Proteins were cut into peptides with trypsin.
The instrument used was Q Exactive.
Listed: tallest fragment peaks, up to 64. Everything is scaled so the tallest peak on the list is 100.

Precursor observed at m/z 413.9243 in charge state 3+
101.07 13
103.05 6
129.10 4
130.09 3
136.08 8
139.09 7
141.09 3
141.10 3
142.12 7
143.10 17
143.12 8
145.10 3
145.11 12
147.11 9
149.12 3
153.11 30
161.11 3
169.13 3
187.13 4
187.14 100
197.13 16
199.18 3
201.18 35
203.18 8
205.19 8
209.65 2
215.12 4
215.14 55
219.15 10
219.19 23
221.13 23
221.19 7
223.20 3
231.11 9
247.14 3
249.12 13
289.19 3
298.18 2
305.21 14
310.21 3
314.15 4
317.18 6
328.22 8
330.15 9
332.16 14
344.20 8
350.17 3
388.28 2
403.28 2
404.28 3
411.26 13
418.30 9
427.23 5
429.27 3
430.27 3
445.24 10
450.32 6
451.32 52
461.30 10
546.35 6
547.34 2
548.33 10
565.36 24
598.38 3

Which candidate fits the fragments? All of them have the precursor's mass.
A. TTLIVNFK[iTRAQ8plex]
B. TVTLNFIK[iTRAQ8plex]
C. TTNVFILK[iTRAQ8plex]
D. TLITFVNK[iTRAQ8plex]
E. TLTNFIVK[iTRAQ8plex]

Answer: D

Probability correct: 98%
Fragment matches:
- a2, 187.14
- b2-H2O, 197.13
- b2, 215.14
- int. FV-CO, 219.15
- int. TF-CO, 221.13
- int. TF-H2O, 231.11
- int. FV, 247.14
- int. TF, 249.12
- b3-H2O, 310.21
- b3, 328.22
- b4-H2O, 411.26
- b4, 429.27
- y1, 451.32
- y2-NH3, 548.33
- y2, 565.36